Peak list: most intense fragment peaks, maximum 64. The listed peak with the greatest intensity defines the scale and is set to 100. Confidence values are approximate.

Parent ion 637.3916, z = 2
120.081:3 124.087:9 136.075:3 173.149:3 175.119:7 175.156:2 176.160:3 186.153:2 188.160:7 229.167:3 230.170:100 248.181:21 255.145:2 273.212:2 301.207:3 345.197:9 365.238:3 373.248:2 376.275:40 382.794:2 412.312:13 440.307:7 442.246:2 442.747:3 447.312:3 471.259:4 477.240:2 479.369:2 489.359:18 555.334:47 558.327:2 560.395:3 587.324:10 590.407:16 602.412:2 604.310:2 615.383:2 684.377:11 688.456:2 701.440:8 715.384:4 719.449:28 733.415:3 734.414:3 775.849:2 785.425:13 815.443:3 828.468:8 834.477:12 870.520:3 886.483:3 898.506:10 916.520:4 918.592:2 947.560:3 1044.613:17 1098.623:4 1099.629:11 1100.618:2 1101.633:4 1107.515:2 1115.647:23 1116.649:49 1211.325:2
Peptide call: [+229.1629]-PLDETLK[+229.1629]
Match probability: 99%
Modifications: a TMT 6/10/11-plex tag on the N-terminus and a TMT 6/10/11-plex tag on K7
Elemental formula: C52[13C]8H102N10[15N]2O17
Calculated mass: 1272.7695 Da
Backbone bonds with an ion: 6 of 6
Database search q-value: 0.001
Protein: Annexin A1 (ANXA1, P04083)
Location: 91-97
Species: Homo sapiens
Precursor neutral mass: 1272.769 Da
Annotated peaks: 230.170 (whole tag); 376.275 (y(1)+); 412.312 (a(2)+); 440.307 (b(2)+); 489.359 (y(2)+); 555.334 (b(3)+); 590.407 (y(3)+); 684.377 (b(4)+); 701.440 (y(4)-H2O+); 719.449 (y(4)+); 785.425 (b(5)+); 834.477 (y(5)+); 898.506 (b(6)+); 947.560 (y(6)+)

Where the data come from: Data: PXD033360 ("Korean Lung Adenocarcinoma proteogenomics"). The analysed material came from Homo sapiens. Experimental condition: material: lung tissue; clinical group: never-smoker lung adenocarcinoma without EGFR or ALK alteration; extract: tryptic peptides, high-pH reversed-phase fraction, global proteome; fraction: 15. Protein cleavage by trypsin. For these measurements the instrument was Q Exactive and fragmentation was done by HCD.